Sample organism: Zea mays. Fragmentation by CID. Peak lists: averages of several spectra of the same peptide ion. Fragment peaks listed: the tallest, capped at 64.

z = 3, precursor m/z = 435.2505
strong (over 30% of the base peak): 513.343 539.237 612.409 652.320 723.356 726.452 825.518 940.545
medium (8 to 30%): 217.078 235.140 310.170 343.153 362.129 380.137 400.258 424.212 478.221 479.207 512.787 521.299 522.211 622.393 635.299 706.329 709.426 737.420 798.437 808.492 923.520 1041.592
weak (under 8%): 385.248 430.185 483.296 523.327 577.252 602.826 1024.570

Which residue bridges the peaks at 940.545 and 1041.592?
The distance between the peaks is 101.047, which fits the residue mass of threonine (T), 101.048.

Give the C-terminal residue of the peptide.
Lysine (K).

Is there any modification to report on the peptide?
Modifications to report: none.

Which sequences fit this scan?
VYTDVNVLRPK, 0.99

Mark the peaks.
internal-TD 217.08 | a2 235.14 | internal-YTD-18 362.13 | internal-YTD 380.14 | y3 400.26 | internal-TDVN 430.19 | b4 479.21 | internal-NVLR 483.30 | y9-17^2 512.79 | y4 513.34 | y9^2 521.30 | y10^2 602.83 | y5 612.41 | y6-17 709.43 | y6 726.45 | y7-17 808.49 | y7 825.52 | y8-17 923.52 | y8 940.55 | y9-17 1024.57 | y9 1041.59